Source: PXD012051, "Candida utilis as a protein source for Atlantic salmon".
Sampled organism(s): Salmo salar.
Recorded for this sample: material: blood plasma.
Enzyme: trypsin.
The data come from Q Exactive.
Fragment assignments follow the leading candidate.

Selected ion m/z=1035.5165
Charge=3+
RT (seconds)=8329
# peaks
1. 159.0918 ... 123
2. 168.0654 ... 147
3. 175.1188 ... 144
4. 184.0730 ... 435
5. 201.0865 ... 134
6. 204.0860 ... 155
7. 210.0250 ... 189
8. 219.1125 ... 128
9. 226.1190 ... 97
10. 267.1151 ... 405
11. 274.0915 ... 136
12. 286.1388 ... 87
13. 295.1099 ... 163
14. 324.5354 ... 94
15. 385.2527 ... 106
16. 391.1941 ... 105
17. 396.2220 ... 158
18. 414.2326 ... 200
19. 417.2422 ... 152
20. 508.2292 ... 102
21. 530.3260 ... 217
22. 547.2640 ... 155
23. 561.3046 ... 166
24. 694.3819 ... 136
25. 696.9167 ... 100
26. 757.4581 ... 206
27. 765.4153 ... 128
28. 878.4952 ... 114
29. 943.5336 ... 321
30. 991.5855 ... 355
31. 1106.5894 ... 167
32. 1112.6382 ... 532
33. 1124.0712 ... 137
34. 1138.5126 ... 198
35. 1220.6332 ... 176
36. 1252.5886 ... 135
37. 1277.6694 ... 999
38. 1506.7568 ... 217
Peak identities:
ion	m/z
y1 +R	175.1188
y3 +LE	417.2422
y4 +L	530.3260
y6 +NL	757.4581
y7 +W	943.5336
y8 +Y	1106.5894
y9 +N	1220.6332
y10 +G	1277.6694
y12 +TQ	1506.7568
b2 +YM	295.1099
b10	1138.5126
a2	267.1151
int AE	201.0865
int GKDL	414.2326
imm. W	159.0918
Call: YMAEEGKDLTLFSLTQGNYWNLLLER
How sure: 90%
Modifications: none; Formula: C141H214N34O43S; Theoretical neutral mass: 3103.5325 Da; Mass error: -1.5 ppm; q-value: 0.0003; Observed mass: 3103.528 Da